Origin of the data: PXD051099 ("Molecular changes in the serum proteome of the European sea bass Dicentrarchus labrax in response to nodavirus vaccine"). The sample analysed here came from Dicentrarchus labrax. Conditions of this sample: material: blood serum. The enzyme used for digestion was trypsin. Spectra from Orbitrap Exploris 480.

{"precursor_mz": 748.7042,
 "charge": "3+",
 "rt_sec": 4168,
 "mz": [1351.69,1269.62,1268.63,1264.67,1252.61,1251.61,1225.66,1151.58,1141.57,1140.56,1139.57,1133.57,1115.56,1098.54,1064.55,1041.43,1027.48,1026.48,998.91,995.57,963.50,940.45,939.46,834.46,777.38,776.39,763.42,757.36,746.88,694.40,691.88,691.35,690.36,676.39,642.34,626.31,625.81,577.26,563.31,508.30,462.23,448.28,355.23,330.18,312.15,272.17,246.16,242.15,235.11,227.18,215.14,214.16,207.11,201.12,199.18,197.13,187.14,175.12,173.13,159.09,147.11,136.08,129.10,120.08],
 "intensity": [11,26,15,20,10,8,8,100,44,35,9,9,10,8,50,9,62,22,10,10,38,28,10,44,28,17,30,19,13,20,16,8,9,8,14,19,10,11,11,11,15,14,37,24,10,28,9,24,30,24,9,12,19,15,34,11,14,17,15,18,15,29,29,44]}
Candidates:
- LTDWLDQM(ox)TETTVSVHVPR, 90%
Modifications: oxidation on M8
Monoisotopic mass: 2243.0892 Da
Precursor mass error: +0.7 ppm
Intensity explained: 14%
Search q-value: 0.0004
Protein: Antithrombin-III (serpinc1, A0A8P4GC31)
Residues: 325-343
Precursor neutral mass: 2243.091 Da
Residues the ladder does not order: L1-T2, D3-M8, T9-E10, T11-V13, S14-V15, H16-V17
Fragment ions: {"y1 +R": 175.12, "y2 +P": 272.17, "y4 +HV": 508.30, "y6 +SV": 694.40, "y9 +TTV": 995.57, "y11 +TE": 1225.66, "b2 +LT": 215.14, "y6-H2O": 676.39, "b2-H2O": 197.13, "b3-H2O": 312.15, "b18-H2O++": 1026.48, "a2": 187.14, "imm. W": 159.09}
Looks chimeric with: ILQLSYSLNSEAR (2+), giving b2 227.18, y2 246.16, b3 355.23, y4 462.23, y7 776.39, y8 939.46, y10 1139.57